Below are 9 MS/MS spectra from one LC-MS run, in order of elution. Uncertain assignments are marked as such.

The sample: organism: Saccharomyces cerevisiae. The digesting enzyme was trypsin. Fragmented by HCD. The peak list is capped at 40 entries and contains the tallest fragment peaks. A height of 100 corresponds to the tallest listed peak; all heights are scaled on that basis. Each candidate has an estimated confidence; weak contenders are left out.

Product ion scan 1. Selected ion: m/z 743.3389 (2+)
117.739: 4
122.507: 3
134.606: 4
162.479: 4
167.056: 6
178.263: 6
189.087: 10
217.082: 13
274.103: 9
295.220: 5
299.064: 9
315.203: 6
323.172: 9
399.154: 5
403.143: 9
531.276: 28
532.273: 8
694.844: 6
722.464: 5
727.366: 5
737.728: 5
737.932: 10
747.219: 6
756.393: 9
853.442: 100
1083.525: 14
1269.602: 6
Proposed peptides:
1. SEGETEPPQPAESK [probable]
Molecular formula: C61H96N16O27; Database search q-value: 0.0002
Interpreted peaks: 189.09 = a2, 217.08 = b2, 274.10 = b3, 323.17 = int PPQ, 403.14 = b4, 531.28 = y5, 756.39 = y7, 853.44 = y8, 1083.53 = y10, 1269.60 = y12

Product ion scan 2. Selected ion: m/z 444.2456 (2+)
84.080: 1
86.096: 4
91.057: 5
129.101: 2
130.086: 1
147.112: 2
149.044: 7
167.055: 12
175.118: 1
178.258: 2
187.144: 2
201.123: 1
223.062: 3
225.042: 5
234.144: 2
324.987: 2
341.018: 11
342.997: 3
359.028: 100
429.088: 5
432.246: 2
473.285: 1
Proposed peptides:
1. INDLPTSK [probable]
Molecular formula: C38H66N10O14; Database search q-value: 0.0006
Interpreted peaks: 84.08 = immonium K-NH3, 86.10 = immonium L/I, 129.10 = y1-H2O, 130.09 = y1-NH3, 147.11 = y1, 234.14 = y2, 432.25 = y4

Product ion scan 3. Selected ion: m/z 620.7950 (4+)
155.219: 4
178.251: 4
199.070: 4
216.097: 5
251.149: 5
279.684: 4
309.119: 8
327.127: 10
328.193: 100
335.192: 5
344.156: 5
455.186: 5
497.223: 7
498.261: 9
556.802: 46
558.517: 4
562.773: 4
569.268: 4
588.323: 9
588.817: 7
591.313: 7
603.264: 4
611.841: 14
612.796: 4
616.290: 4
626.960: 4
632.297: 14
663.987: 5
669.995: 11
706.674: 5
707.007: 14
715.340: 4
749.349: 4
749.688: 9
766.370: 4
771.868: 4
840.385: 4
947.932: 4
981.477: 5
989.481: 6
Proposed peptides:
1. ESQQLSQHSHISHGSAC[+71.0371]ASVTSK [probable]
Interpreted peaks: 199.07 = b2-H2O, 216.10 = int GSA, 327.13 = b3-H2O, 335.19 = y3, 344.16 = int SQQ, 455.19 = b4-H2O, 569.27 = b5-NH3, 616.29 = prec-H2O(4+), 632.30 = y18(3+), 670.00 = y19(3+), 749.35 = y7-NH3, 749.69 = b21(3+), 766.37 = y7, 771.87 = y15(2+), 840.39 = y16(2+), 947.93 = y18(2+), 981.48 = y10

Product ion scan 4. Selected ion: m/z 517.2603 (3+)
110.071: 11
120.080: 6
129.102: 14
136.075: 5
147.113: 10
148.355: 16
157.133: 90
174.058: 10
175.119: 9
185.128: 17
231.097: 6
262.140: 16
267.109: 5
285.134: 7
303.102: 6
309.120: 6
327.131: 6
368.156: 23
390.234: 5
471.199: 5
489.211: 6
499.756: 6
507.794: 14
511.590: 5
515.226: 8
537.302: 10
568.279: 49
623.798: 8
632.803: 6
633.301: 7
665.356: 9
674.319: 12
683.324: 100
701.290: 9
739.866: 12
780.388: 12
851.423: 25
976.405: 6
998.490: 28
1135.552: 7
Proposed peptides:
1. AITEHFADQFKDK [secure]
Molecular formula: C70H104N18O22; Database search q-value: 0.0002
Interpreted peaks: 110.07 = immonium H, 120.08 = immonium F, 129.10 = y1-H2O, 147.11 = y1, 157.13 = a2, 185.13 = b2, 231.10 = int TE, 262.14 = y2, 267.11 = int EH, 285.13 = int HF, 368.16 = int TEH, 390.23 = y3, 471.20 = int HFAD, 515.23 = int TEHF, 537.30 = y4, 568.28 = y9(2+), 623.80 = y10-H2O(2+), 632.80 = y10(2+), 633.30 = y10(2+) M+1, 665.36 = y5, 674.32 = y11-H2O(2+), 683.32 = y11(2+), 739.87 = y12(2+), 780.39 = y6, 851.42 = y7, 998.49 = y8, 1135.55 = y9

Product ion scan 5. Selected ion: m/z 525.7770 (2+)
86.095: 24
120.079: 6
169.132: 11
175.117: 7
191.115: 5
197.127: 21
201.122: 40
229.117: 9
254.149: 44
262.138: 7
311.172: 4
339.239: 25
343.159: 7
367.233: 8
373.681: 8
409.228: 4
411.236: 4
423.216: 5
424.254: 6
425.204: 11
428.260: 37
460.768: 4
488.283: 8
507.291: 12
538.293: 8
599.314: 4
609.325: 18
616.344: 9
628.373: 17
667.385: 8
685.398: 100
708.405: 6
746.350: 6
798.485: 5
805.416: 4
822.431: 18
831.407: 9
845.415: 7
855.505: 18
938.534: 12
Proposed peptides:
1. DLNVAIYDK [secure]
Molecular formula: C47H75N11O16; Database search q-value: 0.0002
Interpreted peaks: 86.10 = immonium L/I, 201.12 = a2, 229.12 = b2, 262.14 = y2, 343.16 = b3, 425.20 = y3, 538.29 = y4, 609.33 = y5, 708.41 = y6, 805.42 = y7-NH3, 822.43 = y7

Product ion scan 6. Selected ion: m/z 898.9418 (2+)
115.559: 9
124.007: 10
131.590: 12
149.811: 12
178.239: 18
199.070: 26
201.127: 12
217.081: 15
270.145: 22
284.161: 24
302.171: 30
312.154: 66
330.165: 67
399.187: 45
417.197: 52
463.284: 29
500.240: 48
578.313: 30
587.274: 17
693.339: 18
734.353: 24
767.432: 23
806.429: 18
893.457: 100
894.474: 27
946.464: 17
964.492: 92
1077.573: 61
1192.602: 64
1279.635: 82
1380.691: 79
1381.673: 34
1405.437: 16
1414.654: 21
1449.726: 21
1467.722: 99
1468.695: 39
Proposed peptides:
1. [+42.0106]-SSLSTSDLASLDDTSKK [secure]
Molecular formula: C73H125N19O33; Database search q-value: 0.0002
Interpreted peaks: 199.07 = b2-H2O, 217.08 = b2, 302.17 = a3, 312.15 = b3-H2O, 330.17 = b3, 399.19 = b4-H2O, 417.20 = b4, 463.28 = y4, 578.31 = y5, 693.34 = y6, 806.43 = y7, 893.46 = y8, 964.49 = y9, 1077.57 = y10, 1192.60 = y11, 1279.64 = y12, 1380.69 = y13, 1467.72 = y14

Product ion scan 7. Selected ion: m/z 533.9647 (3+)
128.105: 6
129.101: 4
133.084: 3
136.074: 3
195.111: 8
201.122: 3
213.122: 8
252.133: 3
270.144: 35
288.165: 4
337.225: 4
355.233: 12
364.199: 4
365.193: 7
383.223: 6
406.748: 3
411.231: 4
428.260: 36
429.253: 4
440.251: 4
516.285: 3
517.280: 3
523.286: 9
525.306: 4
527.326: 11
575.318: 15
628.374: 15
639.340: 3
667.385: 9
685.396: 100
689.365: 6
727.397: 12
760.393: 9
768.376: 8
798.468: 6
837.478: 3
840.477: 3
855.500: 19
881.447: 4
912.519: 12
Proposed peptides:
1. LKELQDIANPIMSK [probable]
Molecular formula: C70H122N18O22S; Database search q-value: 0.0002
Interpreted peaks: 129.10 = y1-H2O, 288.17 = y5(2+), 364.20 = b6(2+), 575.32 = y5, 689.37 = y6, 727.40 = b6, 760.39 = y7, 840.48 = b7

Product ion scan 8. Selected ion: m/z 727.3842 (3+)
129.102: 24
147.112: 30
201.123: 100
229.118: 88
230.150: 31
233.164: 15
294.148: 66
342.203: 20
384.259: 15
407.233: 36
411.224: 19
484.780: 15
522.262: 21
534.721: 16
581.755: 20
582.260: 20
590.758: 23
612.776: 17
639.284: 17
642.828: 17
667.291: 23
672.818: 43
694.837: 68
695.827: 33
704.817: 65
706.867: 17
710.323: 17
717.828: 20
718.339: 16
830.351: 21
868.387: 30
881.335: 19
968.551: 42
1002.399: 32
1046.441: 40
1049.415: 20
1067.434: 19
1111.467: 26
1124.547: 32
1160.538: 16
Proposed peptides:
1. KAALPLFAINTTAGTASEM[+15.9949]TR [uncertain]
Interpreted peaks: 384.26 = b4, 639.28 = y5, 710.32 = y6, 868.39 = y8

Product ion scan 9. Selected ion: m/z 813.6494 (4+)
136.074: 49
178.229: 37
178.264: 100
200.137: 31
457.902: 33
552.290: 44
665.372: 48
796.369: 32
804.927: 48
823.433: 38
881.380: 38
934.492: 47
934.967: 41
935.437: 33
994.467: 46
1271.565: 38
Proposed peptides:
1. HAPMISDEIYNIVMENKDTLNSAIVYDR [uncertain]
Interpreted peaks: 136.07 = immonium Y, 665.37 = y5, 823.43 = y7, 881.38 = b8, 994.47 = b9, 1271.57 = b11